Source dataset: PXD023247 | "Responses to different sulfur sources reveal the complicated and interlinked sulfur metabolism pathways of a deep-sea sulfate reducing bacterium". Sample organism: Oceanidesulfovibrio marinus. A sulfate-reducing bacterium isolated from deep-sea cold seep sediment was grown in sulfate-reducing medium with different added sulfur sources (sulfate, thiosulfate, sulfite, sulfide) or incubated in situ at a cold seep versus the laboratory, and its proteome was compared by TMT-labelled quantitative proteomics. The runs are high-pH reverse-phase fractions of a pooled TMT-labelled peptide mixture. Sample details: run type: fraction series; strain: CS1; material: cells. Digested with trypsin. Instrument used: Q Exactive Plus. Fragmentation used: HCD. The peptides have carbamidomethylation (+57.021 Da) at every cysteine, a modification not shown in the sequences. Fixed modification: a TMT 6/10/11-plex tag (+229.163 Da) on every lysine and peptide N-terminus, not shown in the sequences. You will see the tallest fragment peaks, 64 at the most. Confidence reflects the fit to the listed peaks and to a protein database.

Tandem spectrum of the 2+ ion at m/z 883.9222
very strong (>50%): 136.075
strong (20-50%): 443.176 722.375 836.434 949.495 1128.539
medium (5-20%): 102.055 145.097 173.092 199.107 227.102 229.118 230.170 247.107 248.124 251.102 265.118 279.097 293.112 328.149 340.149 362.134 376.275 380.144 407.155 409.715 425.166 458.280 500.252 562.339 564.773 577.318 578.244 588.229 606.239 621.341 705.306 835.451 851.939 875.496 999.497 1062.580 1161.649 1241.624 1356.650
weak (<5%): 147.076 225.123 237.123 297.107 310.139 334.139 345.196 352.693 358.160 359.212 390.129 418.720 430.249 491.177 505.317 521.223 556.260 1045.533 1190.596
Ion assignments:
- 147.076: y2 +AG
- 248.124: y3 +T
- 345.196: b1 +D
- 458.280: b2 +I
- 621.341: b3 +Y
- 836.434: b5 +TN
- 999.497: b6 +Y
- 1128.539: b7 +E
- 1241.624: b8 +I
- 1356.650: b9 +D
- 340.149: internal-EID-H2O
- 358.160: internal-EID
- 362.134: internal-DYT-H2O
- 380.144: internal-DYT
- 407.155: internal-NYE
- 521.223: internal-YEID
- 102.055: imm. E
- 136.075: imm. Y
- 230.170: whole tag
Suggested sequence: DIYTNYEIDYTAG (99%)
PTMs: only the fixed ones
Elemental formula: C77[13C]4H116N15[15N]O28
Theoretical neutral mass: 1765.8250 Da
Error: +2.8 ppm
Explained intensity: 44%
Bond coverage: 10 of 12
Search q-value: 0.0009
Measured neutral mass: 1765.830 Da